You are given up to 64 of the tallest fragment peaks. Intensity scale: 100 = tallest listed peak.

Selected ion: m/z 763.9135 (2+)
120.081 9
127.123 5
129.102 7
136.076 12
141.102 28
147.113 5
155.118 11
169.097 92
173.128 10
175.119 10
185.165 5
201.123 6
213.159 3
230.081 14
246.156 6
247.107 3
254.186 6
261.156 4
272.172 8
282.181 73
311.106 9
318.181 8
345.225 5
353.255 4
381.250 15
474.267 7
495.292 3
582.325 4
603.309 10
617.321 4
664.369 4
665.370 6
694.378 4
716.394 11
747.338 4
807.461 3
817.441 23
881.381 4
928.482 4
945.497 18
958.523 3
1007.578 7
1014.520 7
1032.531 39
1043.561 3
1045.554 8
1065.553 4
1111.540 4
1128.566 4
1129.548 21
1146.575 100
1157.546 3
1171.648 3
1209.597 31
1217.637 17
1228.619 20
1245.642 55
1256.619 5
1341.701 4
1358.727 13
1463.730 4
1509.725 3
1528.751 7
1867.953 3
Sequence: [+26.0157]-AAIVNSQTLEEVAR
ID confidence: 85%
Lower-ranked matches: anything else (prob. 15%)
Calculated mass: 1525.8100 Da; Precursor mass error: +1.6 ppm; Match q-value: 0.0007; Stretches of unproven order: A1-A2
Matched peaks: 175.119 [y1]; 246.156 [y2]; 345.225 [y3]; 474.267 [y4]; 603.309 [y5]; 716.394 [y6]; 817.441 [y7]; 945.497 [y8]; 1032.531 [y9]; 1146.575 [y10]; 1245.642 [y11]; 1358.727 [y12]; 169.097 [b2]; 282.181 [b3]; 381.250 [b4]; 495.292 [b5]; 582.325 [b6]; 928.482 [y8-NH3]; 1014.520 [y9-H2O]; 1128.566 [y10-H2O]; 1129.548 [y10-NH3]; 1228.619 [y11-NH3]; 1341.701 [y12-NH3]; 141.102 [a2]; 254.186 [a3]; 353.255 [a4]; 185.165 [internal IV-CO]; 213.159 [internal IV]

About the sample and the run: The sample was obtained from Nicotiana benthamiana. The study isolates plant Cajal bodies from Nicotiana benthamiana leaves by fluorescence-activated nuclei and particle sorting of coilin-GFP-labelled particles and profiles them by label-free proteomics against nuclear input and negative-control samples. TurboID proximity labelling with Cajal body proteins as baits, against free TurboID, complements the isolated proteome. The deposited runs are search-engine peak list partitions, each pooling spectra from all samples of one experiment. Experimental condition: material: leaf nuclear fractions and isolated Cajal bodies; extract: fluorescence-activated sorted nuclei and particles, crosslink reversed; method: label-free, Orbitrap Exploris 480, top20 HCD; pooled peak list. Peptides were generated by digestion with trypsin. Where isotope peaks gave a fragment's charge, it was converted to its singly charged m/z.